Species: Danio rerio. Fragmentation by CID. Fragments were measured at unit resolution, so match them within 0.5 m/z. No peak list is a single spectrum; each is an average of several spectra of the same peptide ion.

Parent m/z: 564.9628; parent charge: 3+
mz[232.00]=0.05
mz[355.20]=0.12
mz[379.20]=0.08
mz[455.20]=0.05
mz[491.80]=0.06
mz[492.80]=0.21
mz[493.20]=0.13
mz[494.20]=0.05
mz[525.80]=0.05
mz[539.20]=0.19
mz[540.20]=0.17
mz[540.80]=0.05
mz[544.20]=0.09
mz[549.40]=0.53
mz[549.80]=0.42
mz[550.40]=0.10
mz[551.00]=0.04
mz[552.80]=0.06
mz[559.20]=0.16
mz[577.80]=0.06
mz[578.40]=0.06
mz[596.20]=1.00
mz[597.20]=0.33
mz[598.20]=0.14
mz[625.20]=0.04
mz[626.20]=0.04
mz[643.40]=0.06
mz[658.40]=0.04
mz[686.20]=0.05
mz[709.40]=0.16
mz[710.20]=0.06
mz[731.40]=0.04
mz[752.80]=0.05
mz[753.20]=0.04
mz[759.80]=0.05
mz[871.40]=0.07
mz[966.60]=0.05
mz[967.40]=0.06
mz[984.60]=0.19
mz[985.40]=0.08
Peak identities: y2+ 232.00, y6++ 355.20, y3+ 379.20, b5-H2O+ 455.20, b10++ 492.80, y9++ 525.80, y4+ 539.20, b6+ 544.20, b11++ 549.40, p-H2O+++ 559.20, b12++ 577.80, y5+ 596.20, y5+ isotope 597.20, b7-NH3+ 626.20, b7+ 643.40, y6+ 709.40, b14++ 731.40, y14++ 752.80, b15++ 759.80, b9+ 871.40, b10-H2O+ 966.60, b10+ 984.60, b10+ isotope 985.40
Ranked matches:
* STVNAAVDLLLGC[Carbamidomethyl]FGR - 0.99
Elemental formula: C73H121N21O23S
Explained intensity: 70%
Bonds covered: 10 of 15
Order taken from the database: S1-T2, V3-A6, D8-L9